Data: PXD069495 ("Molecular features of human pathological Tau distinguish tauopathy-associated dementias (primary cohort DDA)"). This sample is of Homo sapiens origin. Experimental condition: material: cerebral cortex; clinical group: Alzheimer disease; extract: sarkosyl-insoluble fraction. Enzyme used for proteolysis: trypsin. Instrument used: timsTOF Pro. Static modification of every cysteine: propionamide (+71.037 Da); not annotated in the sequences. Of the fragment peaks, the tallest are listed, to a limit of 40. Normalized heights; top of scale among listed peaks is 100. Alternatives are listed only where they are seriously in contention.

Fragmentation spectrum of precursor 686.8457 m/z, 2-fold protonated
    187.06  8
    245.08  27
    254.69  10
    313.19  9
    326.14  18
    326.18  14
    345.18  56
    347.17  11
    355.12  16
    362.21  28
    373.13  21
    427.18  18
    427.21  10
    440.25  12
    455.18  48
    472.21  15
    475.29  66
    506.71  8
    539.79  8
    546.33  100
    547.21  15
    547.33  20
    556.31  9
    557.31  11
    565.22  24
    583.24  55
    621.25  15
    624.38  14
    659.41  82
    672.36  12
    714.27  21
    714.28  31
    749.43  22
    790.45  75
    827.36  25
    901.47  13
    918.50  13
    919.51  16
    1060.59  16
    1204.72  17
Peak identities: int(DE) = 245.08 | int(AIQ) = 313.19 | b(3) = 326.14 | y(3)-NH3 = 345.18 | int(DEQ-H2O) = 355.12 | y(3) = 362.21 | int(DEQ) = 373.13 | b(4) = 455.18 | y(4) = 475.29 | y(5) = 546.33 | b(5)-H2O = 565.22 | b(5) = 583.24 | y(6) = 659.41 | b(6) = 714.28 | y(7) = 790.45 | b(7) = 827.36 | y(8)-NH3 = 901.47 | y(8) = 918.50
Putative peptide: [Glu->pyro-Glu]-EVDEQMLAIQSK
Conf.: 0.75